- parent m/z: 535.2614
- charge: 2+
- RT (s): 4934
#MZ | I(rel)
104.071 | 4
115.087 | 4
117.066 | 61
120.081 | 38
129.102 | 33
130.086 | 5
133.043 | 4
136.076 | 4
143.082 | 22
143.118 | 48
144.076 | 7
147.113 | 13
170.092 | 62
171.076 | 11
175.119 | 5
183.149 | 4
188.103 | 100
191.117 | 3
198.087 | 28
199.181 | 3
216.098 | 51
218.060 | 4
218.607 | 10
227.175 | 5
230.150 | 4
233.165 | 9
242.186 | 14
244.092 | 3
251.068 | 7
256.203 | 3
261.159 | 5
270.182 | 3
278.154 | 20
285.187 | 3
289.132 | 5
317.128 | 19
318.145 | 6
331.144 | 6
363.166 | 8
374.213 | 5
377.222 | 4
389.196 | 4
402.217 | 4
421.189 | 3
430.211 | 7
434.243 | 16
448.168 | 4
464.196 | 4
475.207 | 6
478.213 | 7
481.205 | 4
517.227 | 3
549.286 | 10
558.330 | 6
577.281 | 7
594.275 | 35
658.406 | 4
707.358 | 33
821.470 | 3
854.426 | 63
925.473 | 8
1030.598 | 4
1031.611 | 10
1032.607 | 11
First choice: (+57.02)-SAFLC(+57.02)GVMK, 0.85; or anything else, 0.15
Modified residues: carbamidomethylation on the N-terminus and carbamidomethylation on C5
Monoisotopic mass: 1068.5096 Da
Precursor mass error: -1.3 ppm
Intensity explained: 64%
Bond coverage: 8 of 8
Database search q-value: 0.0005
Neutral mass: 1068.508 Da
Order taken from the database: none
Peaks accounted for: [(117.066, "a1"), (120.081, "imm F"), (129.102, "y1-H2O"), (130.086, "y1-NH3"), (133.043, "imm C(cam)"), (147.113, "y1"), (188.103, "a2"), (198.087, "b2-H2O"), (216.098, "b2"), (218.060, "internal-C(+57.02)G"), (233.165, "internal-FL-CO"), (261.159, "internal-FL"), (278.154, "y2"), (317.128, "internal-C(+57.02)GV"), (331.144, "internal-LC(+57.02)G"), (363.166, "b3"), (377.222, "y3"), (421.189, "internal-FLC(+57.02)"), (430.211, "internal-LC(+57.02)GV"), (434.243, "y4"), (448.168, "internal-C(+57.02)GVM"), (478.213, "internal-FLC(+57.02)G"), (594.275, "y5"), (707.358, "y6"), (854.426, "y7"), (925.473, "y8")]

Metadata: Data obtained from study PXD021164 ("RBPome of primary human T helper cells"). In terms of species, the sample is from Homo sapiens. Conditions of this sample: material: CD4+ T helper cells (TH0 culture); treatment: UV crosslinking; extract: oligo-dT RNA interactome capture eluate, RNase treated. The digesting enzyme was trypsin. For these measurements the instrument was Q Exactive HF and fragmentation was done by HCD.